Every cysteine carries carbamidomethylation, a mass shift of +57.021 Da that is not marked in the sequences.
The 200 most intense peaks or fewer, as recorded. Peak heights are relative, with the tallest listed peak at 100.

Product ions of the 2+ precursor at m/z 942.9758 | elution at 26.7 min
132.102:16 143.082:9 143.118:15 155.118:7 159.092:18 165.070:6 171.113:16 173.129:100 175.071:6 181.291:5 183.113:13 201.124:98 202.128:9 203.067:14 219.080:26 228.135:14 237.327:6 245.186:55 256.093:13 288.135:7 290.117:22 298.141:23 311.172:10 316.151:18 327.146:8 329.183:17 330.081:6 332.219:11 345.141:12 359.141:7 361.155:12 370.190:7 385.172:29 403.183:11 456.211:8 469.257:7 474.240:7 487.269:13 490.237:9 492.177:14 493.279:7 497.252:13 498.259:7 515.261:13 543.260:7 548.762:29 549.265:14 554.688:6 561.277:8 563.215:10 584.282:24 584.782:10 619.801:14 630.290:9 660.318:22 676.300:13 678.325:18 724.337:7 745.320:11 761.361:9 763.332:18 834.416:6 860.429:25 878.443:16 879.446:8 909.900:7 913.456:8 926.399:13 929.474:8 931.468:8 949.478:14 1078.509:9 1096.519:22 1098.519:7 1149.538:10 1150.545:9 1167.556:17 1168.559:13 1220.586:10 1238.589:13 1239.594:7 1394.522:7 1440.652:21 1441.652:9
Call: VAGTWYSLAM(ox)AASDISLL (0.99)
Modifications: oxidation on M10; Precursor mass error: +1.7 ppm; Share of listed intensity explained: 46%; Measured neutral mass: 1883.937 Da; Cleavage: one end was not made by the enzyme
Ions assigned: 132.102 [y1], 245.186 [y2], 332.219 [y3], 171.113 [b2], 228.135 [b3], 329.183 [b4], 515.261 [b5], 678.325 [b6], 878.443 [b8], 949.478 [b9], 1096.519 [b10], 1167.556 [b11], 1238.589 [b12], 1440.652 [b14], 311.172 [b4-H2O], 497.252 [b5-H2O], 660.318 [b6-H2O], 860.429 [b8-H2O], 931.468 [b9-H2O], 1078.509 [b10-H2O], 1149.538 [b11-H2O], 1220.586 [b12-H2O], 143.118 [a2], 487.269 [a5], 290.117 [internal-AM(ox)A], 298.141 [internal-SDI-H2O], 316.151 [internal-SDI], 345.141 [internal-AASD], 361.155 [internal-AM(ox)AA], 403.183 [internal-SDIS], 159.092 [W immonium], 498.259 [b5-H2O 13C], 879.446 [b8 13C], 1150.545 [b11-H2O 13C], 1168.559 [b11 13C], 1239.594 [b12 13C], 1441.652 [b14 13C]

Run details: Sample organism: Homo sapiens. Sample conditions: material: pulmonary fibroblasts; fraction: gel band 6; extract: silver-stained gel band, in-gel tryptic digest. Digestion was done with trypsin. Recorded with HCD fragmentation (instrument: Orbitrap Eclipse).